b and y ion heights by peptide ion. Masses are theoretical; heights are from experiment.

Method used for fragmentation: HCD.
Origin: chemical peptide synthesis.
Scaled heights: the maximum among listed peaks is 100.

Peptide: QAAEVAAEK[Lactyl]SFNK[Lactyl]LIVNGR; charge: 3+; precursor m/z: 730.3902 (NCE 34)
ion 175.12: 53 "y1"
ion 200.10: 17 "b2"
ion 232.14: 19 "y2"
ion 271.14: 14 "b3"
ion 346.18: 50 "y3"
ion 400.18: 12 "b4"
ion 445.25: 100 "y4"
ion 499.25: 15 "b5"
ion 558.34: 91 "y5"
ion 570.29: 5 "b6"
ion 641.33: 6 "b7"
ion 671.42: 93 "y6"
ion 770.37: 11 "b8"
ion 871.54: 31 "y7"
ion 985.58: 49 "y8"
ion 1132.65: 33 "y9"
ion 1219.68: 41 "y10"
ion 1318.63: 7 "b12"

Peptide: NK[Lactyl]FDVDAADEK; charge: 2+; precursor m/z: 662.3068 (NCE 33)
ion 147.11: 13 "y1"
ion 276.16: 22 "y2"
ion 315.17: 100 "b2"
ion 391.18: 20 "y3"
ion 462.22: 14 "y4"
ion 533.26: 30 "y5"
ion 577.26: 3 "b4"
ion 605.29: 3 "y10²⁺"
ion 648.28: 27 "y6"
ion 747.35: 24 "y7"
ion 862.38: 55 "y8"
ion 862.39: 55 "b7"
ion 1009.45: 98 "y9"
ion 1209.56: 1 "y10"

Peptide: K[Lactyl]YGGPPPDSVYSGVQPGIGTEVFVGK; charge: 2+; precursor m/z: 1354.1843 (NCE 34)
ion 147.11: 18 "y1"
ion 204.13: 47 "y2"
ion 303.20: 26 "y3"
ion 421.21: 19 "b3"
ion 450.27: 38 "y4"
ion 478.23: 29 "b4"
ion 549.34: 22 "y5"
ion 575.28: 31 "b5"
ion 672.34: 22 "b6"
ion 836.45: 29 "y8"
ion 971.45: 13 "b9"
ion 1006.56: 14 "y10"
ion 1067.05: 19 "y21²⁺"
ion 1103.61: 100 "y11"
ion 1115.57: 23 "y22²⁺"
ion 1387.76: 16 "y14"
ion 1637.85: 17 "y16"

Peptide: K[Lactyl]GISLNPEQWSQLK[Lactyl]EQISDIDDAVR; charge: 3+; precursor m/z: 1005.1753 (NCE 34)
ion 175.12: 26 "y1"
ion 258.14: 14 "b2"
ion 274.19: 4 "y2"
ion 345.22: 26 "y3"
ion 371.23: 23 "b3"
ion 458.26: 7 "b4"
ion 460.25: 28 "y4"
ion 571.34: 5 "b5"
ion 575.28: 20 "y5"
ion 685.39: 19 "b6"
ion 688.36: 33 "y6"
ion 782.44: 2 "b7"
ion 803.39: 22 "y7"
ion 890.42: 100 "y8"
ion 911.48: 6 "b8"
ion 1003.51: 45 "y9"
ion 1039.54: 13 "b9"
ion 1116.54: 5 "y18²⁺"
ion 1131.56: 26 "y10"
ion 1225.62: 8 "b10"
ion 1260.61: 43 "y11"
ion 1312.65: 4 "b11"
ion 1440.71: 5 "b12"
ion 1460.72: 27 "y12"
ion 1553.80: 8 "b13"
ion 1573.81: 10 "y13"
ion 1701.87: 3 "y14"
ion 1788.90: 3 "y15"

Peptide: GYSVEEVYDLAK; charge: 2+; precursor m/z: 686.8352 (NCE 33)
ion 147.11: 21 "y1"
ion 218.15: 18 "y2"
ion 221.09: 48 "b2"
ion 308.12: 39 "b3"
ion 331.23: 26 "y3"
ion 407.19: 1 "b4"
ion 446.26: 30 "y4"
ion 609.32: 43 "y5"
ion 665.28: 1 "b6"
ion 708.39: 34 "y6"
ion 837.44: 45 "y7"
ion 966.48: 100 "y8"
ion 1065.55: 27 "y9"
ion 1152.58: 45 "y10"

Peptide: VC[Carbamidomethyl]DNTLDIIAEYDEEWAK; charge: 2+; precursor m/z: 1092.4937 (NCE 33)
ion 147.11: 64 "y1"
ion 260.11: 59 "b2"
ion 375.13: 22 "b3"
ion 404.23: 43 "y3"
ion 533.27: 43 "y4"
ion 662.31: 36 "y5"
ion 940.40: 29 "y7"
ion 1140.48: 100 "y9"
ion 1253.57: 77 "y10"
ion 1366.65: 48 "y11"
ion 1481.68: 39 "y12"

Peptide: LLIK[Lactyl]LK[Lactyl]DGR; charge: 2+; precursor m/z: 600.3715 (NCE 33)
ion 175.12: 6 "y1"
ion 227.18: 64 "b2"
ion 232.14: 27 "y2"
ion 340.26: 6 "b3"
ion 347.17: 14 "y3"
ion 427.29: 15 "b6²⁺"
ion 430.75: 15 "y6²⁺"
ion 487.29: 22 "y7²⁺"
ion 540.38: 7 "b4"
ion 543.83: 3 "y8²⁺"
ion 547.28: 34 "y4"
ion 653.46: 1 "b5"
ion 660.37: 77 "y5"
ion 860.48: 100 "y6"
ion 973.57: 85 "y7"
ion 1086.65: 11 "y8"

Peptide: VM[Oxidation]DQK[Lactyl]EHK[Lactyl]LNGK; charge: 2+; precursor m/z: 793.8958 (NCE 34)
ion 147.11: 27 "y1"
ion 204.13: 83 "y2"
ion 247.11: 43 "b2"
ion 318.18: 100 "y3"
ion 362.14: 28 "b3"
ion 431.26: 61 "y4"
ion 490.20: 15 "b4"
ion 549.30: 10 "y8²⁺"
ion 578.77: 4 "b8²⁺"
ion 613.33: 13 "y9²⁺"
ion 631.38: 66 "y5"
ion 670.84: 29 "y10²⁺"
ion 690.31: 12 "b5"
ion 744.36: 28 "y11²⁺"
ion 768.44: 79 "y6"
ion 819.36: 5 "b6"
ion 897.48: 53 "y7"
ion 956.41: 20 "b7"
ion 1097.59: 49 "y8"
ion 1156.53: 21 "b8"
ion 1225.65: 14 "y9"
ion 1269.61: 14 "b9"
ion 1340.68: 64 "y10"
ion 1383.66: 8 "b10"
ion 1440.68: 3 "b11"

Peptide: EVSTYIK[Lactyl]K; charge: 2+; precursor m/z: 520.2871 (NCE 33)
ion 147.11: 31 "y1"
ion 229.12: 17 "b2"
ion 312.19: 2 "y4²⁺"
ion 316.15: 2 "b3"
ion 347.23: 100 "y2"
ion 362.72: 1 "y5²⁺"
ion 460.31: 54 "y3"
ion 623.38: 63 "y4"
ion 724.42: 24 "y5"
ion 811.46: 69 "y6"
ion 910.52: 3 "y7"

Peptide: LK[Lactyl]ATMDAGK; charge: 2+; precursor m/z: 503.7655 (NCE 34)
ion 147.11: 18 "y1"
ion 204.13: 16 "y2"
ion 275.17: 30 "y3"
ion 314.21: 27 "b2"
ion 385.24: 9 "b3"
ion 390.20: 18 "y4"
ion 447.22: 9 "y8²⁺"
ion 521.24: 14 "y5"
ion 617.33: 1 "b5"
ion 622.29: 29 "y6"
ion 693.32: 100 "y7"
ion 732.36: 2 "b6"
ion 893.44: 27 "y8"